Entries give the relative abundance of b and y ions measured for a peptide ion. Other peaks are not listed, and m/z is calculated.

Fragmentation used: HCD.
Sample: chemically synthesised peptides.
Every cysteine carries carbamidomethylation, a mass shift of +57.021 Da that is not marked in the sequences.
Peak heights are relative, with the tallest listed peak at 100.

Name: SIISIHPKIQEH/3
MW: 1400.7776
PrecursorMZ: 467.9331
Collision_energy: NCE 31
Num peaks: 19
156.077 32 y1
201.123 35 b2
285.119 5 y2
314.207 3 b3
327.682 1 y5++
376.208 7 y6++
401.239 2 b4
413.178 4 y3
444.738 35 y7++
501.280 9 y8++
526.262 4 y4
544.796 43 y9++
601.338 100 y10++
651.382 2 b6
654.357 5 y5
657.880 2 y11++
751.410 62 y6
888.469 6 y7
1001.553 1 y8

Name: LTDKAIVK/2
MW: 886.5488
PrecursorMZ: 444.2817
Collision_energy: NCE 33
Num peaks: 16
147.113 100 y1
215.139 19 b2
246.181 29 y2
279.702 5 y5++
330.166 5 b3
337.216 10 y6++
359.265 14 y3
387.740 48 y7++
430.302 26 y4
458.261 10 b4
529.298 55 b5
558.397 31 y5
642.382 24 b6
673.424 64 y6
741.451 7 b7
774.472 81 y7

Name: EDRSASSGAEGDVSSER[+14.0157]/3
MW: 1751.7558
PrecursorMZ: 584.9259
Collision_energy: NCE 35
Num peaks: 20
189.135 20 y1
318.177 4 y2
395.670 4 b8++
401.178 4 b3
405.209 23 y3
488.210 3 b4
492.241 100 y4
559.247 8 b5
591.310 48 y5
646.279 10 b6
706.337 23 y6
733.311 9 b7
763.358 78 y7
790.333 52 b8
861.370 48 b9
892.401 22 y8
963.438 3 y9
990.412 10 b10
1047.434 3 b11
1162.461 22 b12

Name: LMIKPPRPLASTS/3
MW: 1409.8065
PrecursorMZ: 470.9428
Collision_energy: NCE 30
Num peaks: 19
104.052 2 M immonium
106.050 100 y1
207.098 22 y2
245.132 100 b2
358.216 17 b3
418.762 4 b7++
463.259 10 y9++
486.311 3 b4
523.831 9 b9++
527.306 7 y10++
559.349 33 b10++
583.364 4 b5
602.865 40 b11++
649.368 4 y12++
653.389 17 b12++
828.457 2 y8
836.518 5 b7
925.510 13 y9
1204.724 2 b11

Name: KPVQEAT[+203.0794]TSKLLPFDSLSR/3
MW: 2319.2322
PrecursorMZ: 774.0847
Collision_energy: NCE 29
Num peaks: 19
175.119 1 y1
226.155 4 b2
325.223 3 b3
411.211 15 y7++
462.267 15 y4
467.753 5 y8++
577.294 2 y5
582.325 2 b5
653.362 3 b6
693.877 6 b11++
724.362 5 y6
750.419 4 b12++
821.415 100 y7
929.993 1 b15++
934.499 23 y8
1047.583 14 y9
1048.050 1 y17++
1096.576 3 y18++
1262.710 2 y11

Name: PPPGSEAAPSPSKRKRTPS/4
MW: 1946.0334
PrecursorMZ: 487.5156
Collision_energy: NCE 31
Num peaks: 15
106.050 2 y1
203.103 3 y2
349.187 2 b4
414.242 22 y11+++
436.219 3 b5
437.921 2 y12+++
528.817 16 y9++
565.262 17 b6
572.333 11 y10++
617.334 2 y18+++
620.860 100 y11++
636.299 23 b7
656.378 8 y12++
691.897 4 y13++
707.336 5 b8

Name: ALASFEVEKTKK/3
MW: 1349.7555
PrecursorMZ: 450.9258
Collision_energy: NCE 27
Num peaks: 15
147.113 6 y1
185.128 27 b2
256.166 2 b3
275.208 1 y2
376.255 2 y3
431.256 2 y7++
504.350 2 y4
504.790 13 y8++
548.306 26 y9++
583.824 100 y10++
633.393 3 y5
640.366 7 y11++
732.461 3 y6
861.504 3 y7
1008.572 1 y8